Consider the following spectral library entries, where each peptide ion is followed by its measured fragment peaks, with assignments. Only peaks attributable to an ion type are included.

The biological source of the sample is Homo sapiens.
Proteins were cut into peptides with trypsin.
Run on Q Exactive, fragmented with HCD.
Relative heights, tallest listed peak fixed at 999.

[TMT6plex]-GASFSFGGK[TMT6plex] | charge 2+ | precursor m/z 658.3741
```
120.081|90 imm(F)
230.170|999 whole tag
259.196|54 a1
287.191|138 b1
330.233|170 a2
358.228|259 b2
376.275|303 y1
417.265|88 a3
433.297|78 y2
445.260|190 b3
490.318|262 y3
564.333|120 a4
592.329|165 b4
637.386|120 y4
651.365|50 a5
679.360|199 b5
724.418|162 y5
798.435|79 a6
826.429|69 b6
871.491|97 y6
883.448|80 b7
940.474|47 b8
958.511|98 y7
1029.552|62 y8
```
Chance of being right: 99%

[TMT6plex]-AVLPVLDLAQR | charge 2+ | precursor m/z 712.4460
```
158.093|84 y1-NH3
169.134|109 int. PV-CO
175.119|359 y1
197.129|146 int. PV
229.119|73 int. LD
230.171|999 whole tag
273.213|213 a1
286.152|115 y2-NH3
301.208|611 b1
372.281|160 a2
400.276|708 b2
425.240|217 int. PVLD
485.366|82 a3
487.300|800 y4
513.361|645 b3
602.331|70 y5
709.482|187 b5
911.535|385 y8
937.593|318 b7
1024.618|196 y9
1123.692|151 y10
```
Chance of being right: 99%